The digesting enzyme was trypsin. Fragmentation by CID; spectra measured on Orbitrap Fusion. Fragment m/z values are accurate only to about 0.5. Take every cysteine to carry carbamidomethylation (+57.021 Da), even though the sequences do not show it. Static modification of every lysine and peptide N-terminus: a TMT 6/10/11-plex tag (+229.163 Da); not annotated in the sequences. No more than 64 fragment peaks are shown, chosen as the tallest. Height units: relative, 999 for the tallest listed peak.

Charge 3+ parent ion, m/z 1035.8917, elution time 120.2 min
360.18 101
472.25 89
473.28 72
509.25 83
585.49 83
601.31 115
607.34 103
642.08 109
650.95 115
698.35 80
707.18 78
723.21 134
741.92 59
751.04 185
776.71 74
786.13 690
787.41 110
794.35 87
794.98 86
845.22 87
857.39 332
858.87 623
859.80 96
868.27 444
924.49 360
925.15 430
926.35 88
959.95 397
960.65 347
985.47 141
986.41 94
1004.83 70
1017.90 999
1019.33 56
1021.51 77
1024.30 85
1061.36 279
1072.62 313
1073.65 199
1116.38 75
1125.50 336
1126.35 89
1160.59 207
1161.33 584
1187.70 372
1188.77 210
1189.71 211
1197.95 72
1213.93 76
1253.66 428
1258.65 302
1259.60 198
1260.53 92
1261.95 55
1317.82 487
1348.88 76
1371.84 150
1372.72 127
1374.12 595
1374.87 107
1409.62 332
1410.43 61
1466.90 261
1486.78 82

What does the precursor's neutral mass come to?
Applying (m/z − 1.00728) × 3 yields 3104.653 Da.

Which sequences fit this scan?
KEEATPVSLSSFLADSQAGQQLANR
Probability correct: 0.99

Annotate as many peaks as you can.
360.18: y3, 509.25: b5^2, 601.31: y5, 607.34: b7^2, 650.95: b8^2, 751.04: b10^2 or y14-18^2, 794.35: b11^2 or y15-18^2, 857.39: y8, 868.27: b12^2, 924.49: b13^2, 959.95: b14^2, 985.47: y9, 986.41: y9 isotope, 1017.90: b15^2, 1061.36: b16^2, 1072.62: y10, 1073.65: y10 isotope, 1116.38: b17-18^2, 1125.50: b17^2, 1160.59: b18^2, 1187.70: y11, 1188.77: y11 isotope, 1213.93: b7, 1253.66: b20^2, 1258.65: y12, 1259.60: y12 isotope, 1371.84: y13, 1372.72: y13 isotope, 1374.12: b22^2, 1409.62: b23^2